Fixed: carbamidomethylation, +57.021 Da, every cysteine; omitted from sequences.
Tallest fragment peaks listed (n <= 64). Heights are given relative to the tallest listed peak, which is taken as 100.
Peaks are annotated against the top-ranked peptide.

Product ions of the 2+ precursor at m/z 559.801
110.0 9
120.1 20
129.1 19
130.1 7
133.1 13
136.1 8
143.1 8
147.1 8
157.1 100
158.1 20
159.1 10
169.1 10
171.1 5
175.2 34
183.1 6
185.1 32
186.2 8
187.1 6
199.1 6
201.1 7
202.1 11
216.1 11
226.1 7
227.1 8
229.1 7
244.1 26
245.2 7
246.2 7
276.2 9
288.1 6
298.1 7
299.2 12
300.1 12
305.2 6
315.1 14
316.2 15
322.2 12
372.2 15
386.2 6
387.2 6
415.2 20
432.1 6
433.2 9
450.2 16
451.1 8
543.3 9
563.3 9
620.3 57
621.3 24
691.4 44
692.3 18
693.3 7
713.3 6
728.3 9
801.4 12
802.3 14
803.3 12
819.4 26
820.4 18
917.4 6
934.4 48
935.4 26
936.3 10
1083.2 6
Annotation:
175.2 → y_1
322.2 → y_2
450.2 → y_3
563.3 → y_4
620.3 → y_5
691.4 → y_6
819.4 → y_7
934.4 → y_8
185.1 → b_2
300.1 → b_3
305.2 → y_2-NH3
432.1 → y_3-H2O
433.2 → y_3-NH3
801.4 → y_7-H2O
917.4 → y_8-NH3
157.1 → a_2
120.1 → immonium F
621.3 → y_5 isotope
692.3 → y_6 isotope
935.4 → y_8 isotope
Best candidate: AIDQAGIQFR
Match probability: 0.99
Modifications: none
Formula: C49H79N15O15
Cleavages seen: 8 of 9
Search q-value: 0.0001
Residues whose order the peaks leave open: A1-I2

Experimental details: The sample was taken from Escherichia coli. The protease used was trypsin. Spectrometer: Orbitrap Fusion Lumos. Fragment tolerance: 0.5 m/z.